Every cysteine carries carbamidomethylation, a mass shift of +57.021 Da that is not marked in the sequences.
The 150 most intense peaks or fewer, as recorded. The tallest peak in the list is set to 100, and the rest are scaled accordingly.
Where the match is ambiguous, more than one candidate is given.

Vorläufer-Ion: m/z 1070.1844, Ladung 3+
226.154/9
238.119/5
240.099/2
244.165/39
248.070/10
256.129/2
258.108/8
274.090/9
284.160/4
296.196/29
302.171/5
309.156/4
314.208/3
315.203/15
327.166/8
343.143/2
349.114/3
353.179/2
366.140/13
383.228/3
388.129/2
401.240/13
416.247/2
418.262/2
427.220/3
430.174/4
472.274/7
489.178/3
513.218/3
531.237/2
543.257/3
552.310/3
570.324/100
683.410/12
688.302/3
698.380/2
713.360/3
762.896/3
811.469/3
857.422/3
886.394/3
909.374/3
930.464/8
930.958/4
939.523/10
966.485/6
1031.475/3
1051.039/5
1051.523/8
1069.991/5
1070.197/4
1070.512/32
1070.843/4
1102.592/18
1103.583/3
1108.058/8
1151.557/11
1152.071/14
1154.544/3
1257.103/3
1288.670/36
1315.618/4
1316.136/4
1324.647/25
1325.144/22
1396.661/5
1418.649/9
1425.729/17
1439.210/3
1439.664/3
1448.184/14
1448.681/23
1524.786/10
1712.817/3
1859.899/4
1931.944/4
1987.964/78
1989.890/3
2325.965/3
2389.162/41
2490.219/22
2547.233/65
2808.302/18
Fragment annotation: none
Peptide call: unassigned
Precursor neutral mass: 3207.531 Da

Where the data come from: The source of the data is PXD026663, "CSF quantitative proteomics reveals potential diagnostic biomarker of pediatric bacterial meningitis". The sample was sourced from Homo sapiens. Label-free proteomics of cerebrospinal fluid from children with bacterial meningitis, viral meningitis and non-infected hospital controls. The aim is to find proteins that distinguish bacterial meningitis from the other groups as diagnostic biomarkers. CSF 50 ul, RapigestSF denaturation, DTT reduction, IAM alkylation, overnight trypsin digestion, desalting; nanoLC (EASY-nLC 1000) Q Exactive Plus, 120 min gradient, DDA HCD. The proteins were cleaved with trypsin. Note that fragments of known charge are reported as if singly charged.